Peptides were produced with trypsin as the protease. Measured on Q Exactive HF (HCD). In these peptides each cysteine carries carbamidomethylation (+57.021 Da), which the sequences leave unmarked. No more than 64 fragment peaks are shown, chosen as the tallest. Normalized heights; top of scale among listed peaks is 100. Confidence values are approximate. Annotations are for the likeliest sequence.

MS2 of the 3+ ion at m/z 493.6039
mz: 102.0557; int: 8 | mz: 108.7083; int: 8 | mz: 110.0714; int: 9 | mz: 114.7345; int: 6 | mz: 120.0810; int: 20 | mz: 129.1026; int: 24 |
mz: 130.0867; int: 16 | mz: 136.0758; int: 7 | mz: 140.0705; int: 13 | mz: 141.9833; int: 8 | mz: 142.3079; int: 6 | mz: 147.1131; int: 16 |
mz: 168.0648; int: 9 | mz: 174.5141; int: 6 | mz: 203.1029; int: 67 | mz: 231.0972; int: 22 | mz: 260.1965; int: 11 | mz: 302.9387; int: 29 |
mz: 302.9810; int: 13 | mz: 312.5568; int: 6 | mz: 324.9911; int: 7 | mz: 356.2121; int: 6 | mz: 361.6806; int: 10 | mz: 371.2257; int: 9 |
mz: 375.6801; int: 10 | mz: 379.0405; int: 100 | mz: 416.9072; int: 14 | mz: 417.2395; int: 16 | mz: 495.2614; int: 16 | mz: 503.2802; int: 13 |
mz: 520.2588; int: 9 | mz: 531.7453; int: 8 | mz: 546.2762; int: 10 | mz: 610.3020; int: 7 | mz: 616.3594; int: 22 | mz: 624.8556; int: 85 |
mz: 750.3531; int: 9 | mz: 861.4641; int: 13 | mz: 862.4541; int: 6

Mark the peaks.
102.06  immonium E
110.07  immonium H
129.10  y1-H2O
130.09  y1-NH3
147.11  y1
203.10  a2
231.10  b2
260.20  y2
371.23  y3-NH3
375.68  b6^2
416.91  y10^3
417.24  y10^3+i
503.28  y4
520.26  PREH internal
546.28  b9^2
610.30  b10^2
616.36  y5
624.86  y10^2
750.35  b6

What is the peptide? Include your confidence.
TEPREHLLDQLK (0.99)